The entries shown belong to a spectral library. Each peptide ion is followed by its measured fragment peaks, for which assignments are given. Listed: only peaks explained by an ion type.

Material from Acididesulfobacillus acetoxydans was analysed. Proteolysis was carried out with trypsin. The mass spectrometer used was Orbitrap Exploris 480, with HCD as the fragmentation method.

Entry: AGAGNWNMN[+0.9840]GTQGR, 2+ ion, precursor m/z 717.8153
MZ 129.067, y 118, assignment b2
MZ 159.093, y 176, assignment imm(W)
MZ 175.120, y 161, assignment y1
MZ 200.103, y 63, assignment b3
MZ 232.142, y 80, assignment y2
MZ 243.109, y 58, assignment internal-AGN
MZ 354.142, y 250, assignment b5-NH3
MZ 371.170, y 59, assignment b5
MZ 461.247, y 61, assignment y4
MZ 518.272, y 456, assignment y5
MZ 529.252, y 62, assignment a6
MZ 540.220, y 146, assignment b6-NH3
MZ 557.249, y 102, assignment b6
MZ 615.283, y 78, assignment y6-H2O
MZ 633.298, y 856, assignment y6
MZ 654.266, y 72, assignment b7-NH3
MZ 673.787, y 76, assignment y13-NH3^2
MZ 764.340, y 541, assignment y7
MZ 878.384, y 1000, assignment y8
MZ 1064.461, y 500, assignment y9
MZ 1178.507, y 81, assignment y10
MZ 1235.523, y 94, assignment y11
Confidence: firm, 99%

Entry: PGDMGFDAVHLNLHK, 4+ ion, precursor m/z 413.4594
MZ 110.072, y 292, assignment imm(H)
MZ 120.081, y 1000, assignment imm(F)
MZ 129.103, y 160, assignment y1-H2O
MZ 130.087, y 22, assignment y1-NH3
MZ 147.114, y 54, assignment y1
MZ 155.083, y 25, assignment b2
MZ 159.077, y 24, assignment internal-DA-CO
MZ 177.104, y 45, assignment internal-GF-CO
MZ 187.073, y 59, assignment internal-DA
MZ 205.098, y 36, assignment internal-GF
MZ 237.135, y 25, assignment internal-VH
MZ 263.106, y 34, assignment internal-FD
MZ 270.110, y 265, assignment b3
MZ 284.173, y 47, assignment y2
MZ 308.174, y 28, assignment internal-AVH
MZ 320.129, y 25, assignment internal-GFD
MZ 381.228, y 199, assignment y6^2
MZ 401.152, y 31, assignment b4
MZ 423.200, y 39, assignment internal-DAVH
MZ 430.762, y 116, assignment y7^2
MZ 458.173, y 226, assignment b5
MZ 466.277, y 62, assignment y8^2
MZ 478.281, y 60, assignment internal-HLNL
MZ 511.302, y 34, assignment y4
MZ 514.788, y 65, assignment y9-H2O^2
MZ 515.283, y 28, assignment y9-NH3^2
MZ 523.793, y 219, assignment y9^2
MZ 597.334, y 32, assignment y10^2
MZ 624.386, y 103, assignment y5
MZ 761.451, y 100, assignment y6
Confidence: firm, 99%

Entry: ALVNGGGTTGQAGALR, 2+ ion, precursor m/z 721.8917
MZ 157.135, y 434, assignment a2
MZ 175.119, y 202, assignment y1
MZ 185.130, y 892, assignment b2
MZ 214.120, y 134, assignment internal-VN
MZ 284.199, y 198, assignment b3
MZ 288.205, y 108, assignment y2
MZ 416.267, y 117, assignment y4
MZ 487.302, y 255, assignment y5
MZ 571.292, y 137, assignment y13-H2O^2
MZ 672.382, y 471, assignment y7
MZ 713.380, y 127, assignment parent-NH3^2
MZ 773.431, y 403, assignment y8
MZ 874.478, y 210, assignment y9
MZ 931.498, y 339, assignment y10
MZ 988.517, y 445, assignment y11
MZ 1045.548, y 945, assignment y12
MZ 1159.586, y 1000, assignment y13
MZ 1258.660, y 174, assignment y14
Confidence: firm, 99%

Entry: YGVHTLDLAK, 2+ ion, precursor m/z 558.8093
MZ 110.072, y 654, assignment imm(H)
MZ 129.103, y 1000, assignment y1-H2O
MZ 130.087, y 513, assignment y1-NH3
MZ 136.077, y 420, assignment imm(Y)
MZ 147.114, y 861, assignment y1
MZ 201.122, y 158, assignment y2-NH3
MZ 218.151, y 546, assignment y2
MZ 221.094, y 306, assignment b2
MZ 314.207, y 198, assignment y3-NH3
MZ 331.236, y 330, assignment y3
MZ 342.201, y 111, assignment internal-LDL
MZ 390.226, y 325, assignment y7-H2O^2
MZ 399.233, y 822, assignment y7^2
MZ 429.225, y 152, assignment a4
MZ 446.258, y 109, assignment y4
MZ 448.763, y 119, assignment y8^2
MZ 457.219, y 154, assignment b4
MZ 477.275, y 400, assignment y9^2
MZ 660.395, y 606, assignment y6
MZ 758.384, y 103, assignment a7
MZ 786.380, y 558, assignment b7
MZ 797.452, y 517, assignment y7
MZ 881.451, y 106, assignment b8-H2O
MZ 899.450, y 278, assignment b8
MZ 970.489, y 246, assignment b9
Confidence: firm, 99%